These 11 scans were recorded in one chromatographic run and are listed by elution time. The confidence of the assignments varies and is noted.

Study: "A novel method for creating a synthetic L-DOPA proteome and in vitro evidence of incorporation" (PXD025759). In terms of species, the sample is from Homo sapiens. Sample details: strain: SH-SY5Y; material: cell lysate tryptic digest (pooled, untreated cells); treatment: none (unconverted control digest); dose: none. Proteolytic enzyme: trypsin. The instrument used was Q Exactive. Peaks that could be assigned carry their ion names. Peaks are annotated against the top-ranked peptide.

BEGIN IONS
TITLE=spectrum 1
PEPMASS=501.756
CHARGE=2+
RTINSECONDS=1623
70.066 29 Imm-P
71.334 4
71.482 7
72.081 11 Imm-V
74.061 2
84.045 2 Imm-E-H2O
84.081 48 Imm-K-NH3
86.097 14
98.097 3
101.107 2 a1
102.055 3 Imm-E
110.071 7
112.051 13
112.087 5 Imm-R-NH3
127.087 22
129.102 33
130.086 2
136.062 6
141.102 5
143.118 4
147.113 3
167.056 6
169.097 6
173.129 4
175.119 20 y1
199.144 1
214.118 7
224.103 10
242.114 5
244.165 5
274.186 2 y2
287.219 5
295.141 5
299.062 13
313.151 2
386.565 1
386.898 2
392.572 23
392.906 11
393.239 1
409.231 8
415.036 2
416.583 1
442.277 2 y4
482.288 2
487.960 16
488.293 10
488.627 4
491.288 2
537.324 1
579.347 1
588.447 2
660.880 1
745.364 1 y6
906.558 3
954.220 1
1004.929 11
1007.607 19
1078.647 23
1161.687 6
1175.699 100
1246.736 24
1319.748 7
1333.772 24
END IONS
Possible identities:
1. KEEC[Propionamide]PAVR 90%
Molecular formula: C41H71N13O14S

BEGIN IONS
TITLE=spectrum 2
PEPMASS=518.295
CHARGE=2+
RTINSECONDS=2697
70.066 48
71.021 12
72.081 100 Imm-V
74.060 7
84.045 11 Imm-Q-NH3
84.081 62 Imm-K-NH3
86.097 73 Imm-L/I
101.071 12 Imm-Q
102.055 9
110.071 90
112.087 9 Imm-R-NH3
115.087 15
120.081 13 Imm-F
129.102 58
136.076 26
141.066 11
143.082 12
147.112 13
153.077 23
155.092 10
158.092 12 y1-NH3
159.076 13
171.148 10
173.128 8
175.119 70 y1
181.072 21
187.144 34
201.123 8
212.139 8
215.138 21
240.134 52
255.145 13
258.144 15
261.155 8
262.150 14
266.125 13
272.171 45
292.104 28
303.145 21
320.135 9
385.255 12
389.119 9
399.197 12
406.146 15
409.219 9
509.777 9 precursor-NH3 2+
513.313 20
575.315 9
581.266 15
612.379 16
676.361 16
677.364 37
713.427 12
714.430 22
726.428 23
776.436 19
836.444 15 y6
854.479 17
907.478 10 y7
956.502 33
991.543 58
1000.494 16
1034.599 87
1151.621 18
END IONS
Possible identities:
1. KAC[Propionamide]QIFVR 90%
Molecular formula: C46H78N14O11S

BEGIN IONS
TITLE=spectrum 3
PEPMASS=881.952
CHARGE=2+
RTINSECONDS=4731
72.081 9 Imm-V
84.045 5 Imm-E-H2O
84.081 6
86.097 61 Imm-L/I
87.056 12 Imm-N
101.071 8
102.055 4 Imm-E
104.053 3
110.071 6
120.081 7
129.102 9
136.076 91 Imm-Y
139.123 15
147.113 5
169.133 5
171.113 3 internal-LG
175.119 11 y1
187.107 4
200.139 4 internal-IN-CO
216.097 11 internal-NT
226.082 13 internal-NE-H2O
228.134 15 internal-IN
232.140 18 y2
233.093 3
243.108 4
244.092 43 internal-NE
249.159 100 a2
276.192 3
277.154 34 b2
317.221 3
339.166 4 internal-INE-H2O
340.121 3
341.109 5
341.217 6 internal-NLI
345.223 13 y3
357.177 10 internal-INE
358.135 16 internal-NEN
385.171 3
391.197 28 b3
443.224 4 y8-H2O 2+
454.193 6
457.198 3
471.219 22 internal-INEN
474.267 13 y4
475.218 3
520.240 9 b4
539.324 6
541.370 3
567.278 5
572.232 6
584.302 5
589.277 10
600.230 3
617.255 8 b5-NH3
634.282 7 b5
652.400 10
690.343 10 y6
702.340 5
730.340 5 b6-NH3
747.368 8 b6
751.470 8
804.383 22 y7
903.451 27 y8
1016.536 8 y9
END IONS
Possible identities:
1. YINENLIVNTDELGR 99%
Molecular formula: C76H123N21O27

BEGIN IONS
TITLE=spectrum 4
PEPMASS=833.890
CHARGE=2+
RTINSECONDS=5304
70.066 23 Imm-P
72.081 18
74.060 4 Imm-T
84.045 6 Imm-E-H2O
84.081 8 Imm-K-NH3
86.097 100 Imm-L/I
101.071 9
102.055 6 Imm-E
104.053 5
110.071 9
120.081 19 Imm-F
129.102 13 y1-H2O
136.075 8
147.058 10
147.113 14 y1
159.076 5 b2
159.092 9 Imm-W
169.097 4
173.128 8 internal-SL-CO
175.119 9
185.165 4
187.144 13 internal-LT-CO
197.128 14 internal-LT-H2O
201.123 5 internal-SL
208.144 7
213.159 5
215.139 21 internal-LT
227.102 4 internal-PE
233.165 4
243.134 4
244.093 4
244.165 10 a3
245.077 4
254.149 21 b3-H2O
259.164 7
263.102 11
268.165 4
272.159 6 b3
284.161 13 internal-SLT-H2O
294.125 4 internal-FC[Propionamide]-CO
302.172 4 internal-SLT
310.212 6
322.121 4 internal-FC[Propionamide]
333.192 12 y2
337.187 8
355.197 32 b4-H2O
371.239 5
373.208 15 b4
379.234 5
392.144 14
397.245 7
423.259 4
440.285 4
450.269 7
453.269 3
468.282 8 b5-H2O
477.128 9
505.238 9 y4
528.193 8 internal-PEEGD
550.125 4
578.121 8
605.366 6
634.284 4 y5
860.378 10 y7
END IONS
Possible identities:
1. ASLTLFC[Propionamide]PEEGDWK 99%
Molecular formula: C75H111N17O24S

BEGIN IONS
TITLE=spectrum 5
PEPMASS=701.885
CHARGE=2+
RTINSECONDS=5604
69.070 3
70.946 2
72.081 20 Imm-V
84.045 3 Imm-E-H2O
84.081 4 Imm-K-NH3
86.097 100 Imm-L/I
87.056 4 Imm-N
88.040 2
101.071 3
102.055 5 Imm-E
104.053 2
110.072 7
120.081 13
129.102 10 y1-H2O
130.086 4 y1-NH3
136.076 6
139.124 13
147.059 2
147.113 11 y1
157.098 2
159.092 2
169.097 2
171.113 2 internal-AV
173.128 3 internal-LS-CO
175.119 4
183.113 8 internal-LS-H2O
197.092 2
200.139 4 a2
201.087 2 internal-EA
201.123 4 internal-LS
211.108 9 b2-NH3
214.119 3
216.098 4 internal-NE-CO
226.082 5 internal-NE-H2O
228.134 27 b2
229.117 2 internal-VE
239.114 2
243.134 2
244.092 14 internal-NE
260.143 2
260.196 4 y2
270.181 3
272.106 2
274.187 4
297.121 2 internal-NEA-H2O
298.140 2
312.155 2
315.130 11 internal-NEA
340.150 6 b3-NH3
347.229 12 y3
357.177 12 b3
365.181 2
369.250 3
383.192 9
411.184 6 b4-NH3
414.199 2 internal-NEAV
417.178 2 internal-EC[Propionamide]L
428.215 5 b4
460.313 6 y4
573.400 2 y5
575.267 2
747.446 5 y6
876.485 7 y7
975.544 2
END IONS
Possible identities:
1. INEAVEC[Propionamide]LLSLK 99%
Molecular formula: C61H107N15O20S

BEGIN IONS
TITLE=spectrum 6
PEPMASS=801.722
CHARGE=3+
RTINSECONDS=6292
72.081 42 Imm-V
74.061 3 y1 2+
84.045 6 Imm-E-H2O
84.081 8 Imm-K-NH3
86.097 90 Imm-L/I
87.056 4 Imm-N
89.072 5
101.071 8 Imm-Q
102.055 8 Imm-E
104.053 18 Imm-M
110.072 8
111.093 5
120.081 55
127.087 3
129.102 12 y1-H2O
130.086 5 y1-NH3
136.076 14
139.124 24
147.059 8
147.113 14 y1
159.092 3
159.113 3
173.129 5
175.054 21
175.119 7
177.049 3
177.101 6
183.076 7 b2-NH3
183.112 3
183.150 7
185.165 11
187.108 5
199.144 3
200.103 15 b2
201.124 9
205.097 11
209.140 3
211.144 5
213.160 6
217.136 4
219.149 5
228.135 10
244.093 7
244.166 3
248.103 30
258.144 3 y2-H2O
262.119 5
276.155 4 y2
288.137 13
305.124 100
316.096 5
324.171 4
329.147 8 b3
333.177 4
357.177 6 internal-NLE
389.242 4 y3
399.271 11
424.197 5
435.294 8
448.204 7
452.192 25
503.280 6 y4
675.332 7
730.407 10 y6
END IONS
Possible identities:
1. AQEAC[Propionamide]GPLEMDSALSVVQNLEK 90%
Molecular formula: C100H167N27O37S2

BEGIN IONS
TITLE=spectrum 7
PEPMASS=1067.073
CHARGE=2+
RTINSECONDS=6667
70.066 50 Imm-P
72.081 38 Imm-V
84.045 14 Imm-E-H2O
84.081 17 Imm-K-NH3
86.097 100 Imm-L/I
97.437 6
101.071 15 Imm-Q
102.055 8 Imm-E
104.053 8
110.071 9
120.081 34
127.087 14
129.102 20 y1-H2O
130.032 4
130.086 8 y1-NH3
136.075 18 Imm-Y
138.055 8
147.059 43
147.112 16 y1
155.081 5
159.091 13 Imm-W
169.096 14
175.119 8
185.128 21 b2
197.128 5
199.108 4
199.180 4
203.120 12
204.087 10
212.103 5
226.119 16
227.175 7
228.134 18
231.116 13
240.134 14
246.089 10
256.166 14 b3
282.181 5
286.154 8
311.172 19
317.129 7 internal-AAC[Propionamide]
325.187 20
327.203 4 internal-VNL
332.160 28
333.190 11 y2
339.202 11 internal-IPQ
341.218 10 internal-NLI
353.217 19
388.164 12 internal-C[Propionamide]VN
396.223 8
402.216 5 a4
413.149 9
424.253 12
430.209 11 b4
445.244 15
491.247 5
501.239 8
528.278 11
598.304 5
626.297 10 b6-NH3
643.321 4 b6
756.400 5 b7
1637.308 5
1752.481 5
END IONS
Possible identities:
1. LAAC[Propionamide]VNLIPQITSIYEWK 90%
Molecular formula: C99H157N23O27S

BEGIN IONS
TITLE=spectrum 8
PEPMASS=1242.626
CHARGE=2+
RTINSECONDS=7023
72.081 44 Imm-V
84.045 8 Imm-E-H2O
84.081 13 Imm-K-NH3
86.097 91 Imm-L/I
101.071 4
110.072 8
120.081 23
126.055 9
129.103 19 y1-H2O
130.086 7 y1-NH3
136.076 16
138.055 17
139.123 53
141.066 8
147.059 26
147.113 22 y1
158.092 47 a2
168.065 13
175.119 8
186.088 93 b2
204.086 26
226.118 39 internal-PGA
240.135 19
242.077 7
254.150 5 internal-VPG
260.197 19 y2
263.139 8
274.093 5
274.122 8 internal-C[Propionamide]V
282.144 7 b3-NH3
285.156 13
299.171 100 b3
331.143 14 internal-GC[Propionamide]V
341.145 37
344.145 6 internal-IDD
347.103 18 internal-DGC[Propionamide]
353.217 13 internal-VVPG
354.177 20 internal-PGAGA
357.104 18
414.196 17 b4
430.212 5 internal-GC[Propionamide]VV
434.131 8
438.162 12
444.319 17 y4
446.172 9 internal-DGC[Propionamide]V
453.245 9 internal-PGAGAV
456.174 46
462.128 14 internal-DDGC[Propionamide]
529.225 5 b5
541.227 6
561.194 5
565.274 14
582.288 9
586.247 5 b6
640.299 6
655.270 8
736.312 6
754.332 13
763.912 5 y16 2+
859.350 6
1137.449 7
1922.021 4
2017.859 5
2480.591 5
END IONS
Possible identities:
1. NAIDDGC[Propionamide]VVPGAGAVEVAMAEALIK 90%
Molecular formula: C106H178N28O36S2

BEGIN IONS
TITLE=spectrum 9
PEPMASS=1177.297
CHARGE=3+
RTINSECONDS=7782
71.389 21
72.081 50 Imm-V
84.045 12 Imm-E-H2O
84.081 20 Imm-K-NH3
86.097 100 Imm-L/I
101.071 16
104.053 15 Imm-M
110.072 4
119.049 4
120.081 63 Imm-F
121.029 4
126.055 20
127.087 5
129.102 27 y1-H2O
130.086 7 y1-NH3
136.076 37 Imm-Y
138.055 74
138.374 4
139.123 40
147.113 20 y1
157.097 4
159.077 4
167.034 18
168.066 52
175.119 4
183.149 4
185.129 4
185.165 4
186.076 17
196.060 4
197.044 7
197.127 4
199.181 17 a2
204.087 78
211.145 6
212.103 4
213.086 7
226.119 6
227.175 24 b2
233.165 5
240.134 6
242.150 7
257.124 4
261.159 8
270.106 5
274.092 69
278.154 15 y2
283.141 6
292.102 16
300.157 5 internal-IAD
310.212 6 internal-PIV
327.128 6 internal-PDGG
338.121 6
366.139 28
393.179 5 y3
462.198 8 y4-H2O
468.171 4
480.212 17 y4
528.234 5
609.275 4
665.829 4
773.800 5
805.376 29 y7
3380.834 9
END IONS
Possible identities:
1. LLESVGLKPIVPDGGYFIIADVSLLDPDLSDMK 60%

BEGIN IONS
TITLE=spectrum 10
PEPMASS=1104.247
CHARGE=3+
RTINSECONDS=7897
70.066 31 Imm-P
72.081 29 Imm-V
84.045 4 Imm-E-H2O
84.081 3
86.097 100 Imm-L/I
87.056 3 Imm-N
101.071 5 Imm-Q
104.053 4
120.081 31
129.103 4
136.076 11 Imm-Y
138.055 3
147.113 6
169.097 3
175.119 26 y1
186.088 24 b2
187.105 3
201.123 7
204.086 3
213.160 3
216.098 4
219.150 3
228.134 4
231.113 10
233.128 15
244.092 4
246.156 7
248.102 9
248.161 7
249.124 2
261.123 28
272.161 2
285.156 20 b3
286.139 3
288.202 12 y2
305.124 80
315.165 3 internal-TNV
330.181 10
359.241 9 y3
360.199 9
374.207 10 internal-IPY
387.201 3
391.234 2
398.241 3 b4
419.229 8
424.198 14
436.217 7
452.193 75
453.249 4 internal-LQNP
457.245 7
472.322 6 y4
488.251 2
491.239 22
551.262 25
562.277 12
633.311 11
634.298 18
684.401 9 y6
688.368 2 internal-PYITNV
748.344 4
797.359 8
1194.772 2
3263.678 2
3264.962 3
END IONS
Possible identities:
1. GQVLSVC[Propionamide]VEEENIIPYITNVLQNPDLALR 90%
Molecular formula: C146H240N38O47S

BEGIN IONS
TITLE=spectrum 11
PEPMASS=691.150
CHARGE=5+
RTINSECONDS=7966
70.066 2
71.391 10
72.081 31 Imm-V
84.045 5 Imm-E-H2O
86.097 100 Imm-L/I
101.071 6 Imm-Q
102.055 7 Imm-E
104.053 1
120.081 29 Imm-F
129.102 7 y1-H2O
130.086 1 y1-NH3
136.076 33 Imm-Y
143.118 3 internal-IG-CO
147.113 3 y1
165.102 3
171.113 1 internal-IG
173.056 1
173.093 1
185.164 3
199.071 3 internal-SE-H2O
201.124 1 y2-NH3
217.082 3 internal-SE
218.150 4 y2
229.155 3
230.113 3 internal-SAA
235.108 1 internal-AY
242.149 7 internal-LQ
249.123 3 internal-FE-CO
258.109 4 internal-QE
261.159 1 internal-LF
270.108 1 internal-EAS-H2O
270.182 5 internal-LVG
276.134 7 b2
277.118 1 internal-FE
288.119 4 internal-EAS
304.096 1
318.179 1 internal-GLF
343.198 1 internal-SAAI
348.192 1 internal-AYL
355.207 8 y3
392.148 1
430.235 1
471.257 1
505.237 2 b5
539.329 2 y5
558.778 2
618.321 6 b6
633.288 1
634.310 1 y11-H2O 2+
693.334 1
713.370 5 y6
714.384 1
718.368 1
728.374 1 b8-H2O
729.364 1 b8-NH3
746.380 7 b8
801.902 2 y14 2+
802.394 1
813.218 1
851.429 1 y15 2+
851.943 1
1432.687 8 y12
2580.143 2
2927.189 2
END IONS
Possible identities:
1. FQSAAIGALQEASEAYLVGLFEDTNLC[Propionamide]AIHAK 90%
Molecular formula: C154H239N39O49S